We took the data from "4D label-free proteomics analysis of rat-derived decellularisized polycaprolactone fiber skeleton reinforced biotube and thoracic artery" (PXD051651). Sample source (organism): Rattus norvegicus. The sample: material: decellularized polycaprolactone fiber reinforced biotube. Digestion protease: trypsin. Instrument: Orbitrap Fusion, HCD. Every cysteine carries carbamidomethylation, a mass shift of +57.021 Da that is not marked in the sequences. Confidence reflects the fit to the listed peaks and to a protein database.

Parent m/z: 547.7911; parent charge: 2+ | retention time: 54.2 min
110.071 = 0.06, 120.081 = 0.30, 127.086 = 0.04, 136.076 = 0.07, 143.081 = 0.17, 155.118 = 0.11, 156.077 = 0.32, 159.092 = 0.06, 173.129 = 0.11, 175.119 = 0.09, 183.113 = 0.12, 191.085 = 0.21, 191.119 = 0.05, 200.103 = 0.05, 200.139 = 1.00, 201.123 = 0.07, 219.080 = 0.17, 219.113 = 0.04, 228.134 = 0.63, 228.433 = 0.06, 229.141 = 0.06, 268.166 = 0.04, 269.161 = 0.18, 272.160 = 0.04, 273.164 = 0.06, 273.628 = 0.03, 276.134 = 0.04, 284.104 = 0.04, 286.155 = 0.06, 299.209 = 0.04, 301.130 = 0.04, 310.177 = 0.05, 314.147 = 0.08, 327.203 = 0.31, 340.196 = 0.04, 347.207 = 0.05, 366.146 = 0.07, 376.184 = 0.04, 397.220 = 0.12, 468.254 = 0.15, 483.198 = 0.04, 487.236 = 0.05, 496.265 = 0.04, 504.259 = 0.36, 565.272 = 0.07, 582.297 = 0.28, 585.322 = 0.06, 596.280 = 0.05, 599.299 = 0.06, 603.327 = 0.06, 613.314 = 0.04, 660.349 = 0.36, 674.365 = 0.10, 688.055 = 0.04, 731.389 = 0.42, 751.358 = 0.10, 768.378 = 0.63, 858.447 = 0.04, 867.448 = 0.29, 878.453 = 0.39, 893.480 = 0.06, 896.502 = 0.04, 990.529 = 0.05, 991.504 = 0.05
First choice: NLVWNAGALH, probability 99%
PTMs: none | Calculated mass: 1093.5669 Da | Precursor error: +0.7 ppm | Matched intensity: 51% | Backbone bonds with an ion: 8 of 9 | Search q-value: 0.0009 | From protein: Collagen alpha-1(VI) chain (Col6a1, D3ZUL3) | Protein positions: 91-100 | Measured neutral mass: 1093.568 Da
Interpreted peaks:
- a2, 200.139
- y7, 768.378
- b2, 228.134
- y1, 156.077
- b3, 327.203
- y8, 867.448
- y6, 582.297
- y2, 269.161
- y5, 468.254
- y4, 397.220
- y7-NH3, 751.358
- int NAGA, 314.147
- y6-NH3, 565.272
- imm(H), 110.071
- imm(W), 159.092
- int VW, 286.155
- int AGA, 200.103
- b3-NH3, 310.177
- y3, 340.196
- a3, 299.209
- int WN, 301.130
- y7-NH3++, 376.184